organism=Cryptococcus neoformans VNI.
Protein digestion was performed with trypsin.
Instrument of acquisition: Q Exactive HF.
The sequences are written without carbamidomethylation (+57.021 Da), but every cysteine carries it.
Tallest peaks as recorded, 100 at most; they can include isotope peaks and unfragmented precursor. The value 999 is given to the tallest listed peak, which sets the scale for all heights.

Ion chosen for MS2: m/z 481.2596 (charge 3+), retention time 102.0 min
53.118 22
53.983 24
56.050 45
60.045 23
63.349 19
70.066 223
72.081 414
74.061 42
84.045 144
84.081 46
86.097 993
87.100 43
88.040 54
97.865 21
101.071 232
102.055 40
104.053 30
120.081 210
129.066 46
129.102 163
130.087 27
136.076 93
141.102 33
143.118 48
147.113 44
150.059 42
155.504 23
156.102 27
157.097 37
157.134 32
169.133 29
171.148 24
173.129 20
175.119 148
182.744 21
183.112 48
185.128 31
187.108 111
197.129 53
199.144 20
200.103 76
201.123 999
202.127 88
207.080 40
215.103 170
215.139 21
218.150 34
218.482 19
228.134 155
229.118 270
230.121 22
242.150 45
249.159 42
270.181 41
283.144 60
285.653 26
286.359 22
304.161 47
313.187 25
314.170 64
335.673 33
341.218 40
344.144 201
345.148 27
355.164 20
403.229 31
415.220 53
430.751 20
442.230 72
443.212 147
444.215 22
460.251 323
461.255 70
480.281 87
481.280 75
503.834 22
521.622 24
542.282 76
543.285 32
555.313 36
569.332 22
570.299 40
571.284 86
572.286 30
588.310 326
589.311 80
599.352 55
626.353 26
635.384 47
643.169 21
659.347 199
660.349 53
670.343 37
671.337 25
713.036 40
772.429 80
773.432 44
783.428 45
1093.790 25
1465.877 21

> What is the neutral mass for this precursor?
Taking the proton mass 1.00728 off the m/z and then multiplying by 3 gives 1440.757 Da.

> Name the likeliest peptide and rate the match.
DIDVVQLAQGVER
Certainty: 0.99

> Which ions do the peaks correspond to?
72.081 → Imm-V
84.045 → Imm-E-18
86.097 → Imm-L/I
87.100 → Imm-L/I iso1
88.040 → a1
101.071 → Imm-Q
102.055 → Imm-E
129.102 → internal GV-28
157.097 → internal GV
157.134 → internal LA-28
171.148 → internal VV-28
175.119 → y1
185.128 → internal LA
187.108 → internal DV-28
199.144 → internal VV
200.103 → internal AQ
201.123 → a2
202.127 → a2 iso1
215.103 → internal DV
228.134 → internal VQ
229.118 → b2
230.121 → b2 iso1
242.150 → internal QL
285.653 → y5-18(2+)
304.161 → y2
313.187 → internal QLA
314.170 → internal DVV
341.218 → internal VQL
344.144 → b3
345.148 → b3 iso1
403.229 → y3
415.220 → a4
442.230 → y8-17(2+)
443.212 → b4
444.215 → b4 iso1
460.251 → y4
461.255 → y4 iso1
542.282 → b5
543.285 → b5 iso1
570.299 → y5-18
571.284 → y5-17
572.286 → y5-17 iso1
588.310 → y5
589.311 → y5 iso1
659.347 → y6
660.349 → y6 iso1
670.343 → b6
772.429 → y7
773.432 → y7 iso1
783.428 → b7

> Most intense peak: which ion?
m/z 201.123 is a2: the first 2 residues (DI), charge 1+, minus CO.

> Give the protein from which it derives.
Imidazole glycerol phosphate synthase hisHF (CNAG_00743, J9VFK1), residues 512 to 524.

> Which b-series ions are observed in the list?
b2, b3, b4, b5, b6 and b7.

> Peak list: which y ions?
y1, y2, y3, y4, y5, y6 and y7.